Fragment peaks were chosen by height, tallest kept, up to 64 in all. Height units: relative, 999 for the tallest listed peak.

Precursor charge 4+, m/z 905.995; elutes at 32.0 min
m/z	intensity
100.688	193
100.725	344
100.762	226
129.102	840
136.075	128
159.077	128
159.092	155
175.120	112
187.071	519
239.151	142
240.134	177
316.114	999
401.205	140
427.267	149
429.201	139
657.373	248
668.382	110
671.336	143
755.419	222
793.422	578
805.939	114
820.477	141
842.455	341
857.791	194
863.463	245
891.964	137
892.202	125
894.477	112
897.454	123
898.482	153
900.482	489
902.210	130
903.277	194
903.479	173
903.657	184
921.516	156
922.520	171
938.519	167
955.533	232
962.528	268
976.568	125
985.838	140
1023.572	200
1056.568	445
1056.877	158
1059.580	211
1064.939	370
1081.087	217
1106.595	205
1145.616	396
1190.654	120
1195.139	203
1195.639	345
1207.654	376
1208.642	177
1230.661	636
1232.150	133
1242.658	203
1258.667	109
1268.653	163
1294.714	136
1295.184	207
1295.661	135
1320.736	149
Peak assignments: {"657.37": "y5", "842.46": "y7 +NA", "955.53": "y8 +L", "1056.57": "y9 +T", "1242.66": "y10 +W", "898.48": "y15(2+)", "1064.94": "y29(3+)", "187.07": "b2 +GE", "316.11": "b3 +E", "429.20": "b4 +I", "129.10": "y1-H2O", "938.52": "y8-NH3", "159.08": "a2", "401.21": "a4", "1207.65": "prec(3+)", "136.08": "imm Y", "159.09": "imm W"}
Candidates:
1. GEEIPAGEKGKITSTLTLKNPTLWTLNAPHLYK (prob. 0.90)
Modifications: none | Chemical formula: C165H266N42O49 | Calculated mass: 3619.9614 Da | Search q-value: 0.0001 | Species: Akkermansia muciniphila | Observed mass: 3619.951 Da
Likely also present: KQAVEDAVNEIAKITGQKPSVTYAR (3+, m/z 906.16): y1 175.12, b4 427.27, b6 671.34, y7 793.42, y8 921.52, y10 1106.60, b12 1268.65, y12 1320.74

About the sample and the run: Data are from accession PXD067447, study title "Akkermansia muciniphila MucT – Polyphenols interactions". Taxon: Akkermansia muciniphila ATCC BAA-835. Sample details: strain: MucT (ATCC BAA-835); material: cells; medium: basal medium; treatment: vehicle control; time: 21 h. The peptides come from proteins digested with trypsin. Instrument used: Orbitrap Exploris 480. Fragmentation used: HCD.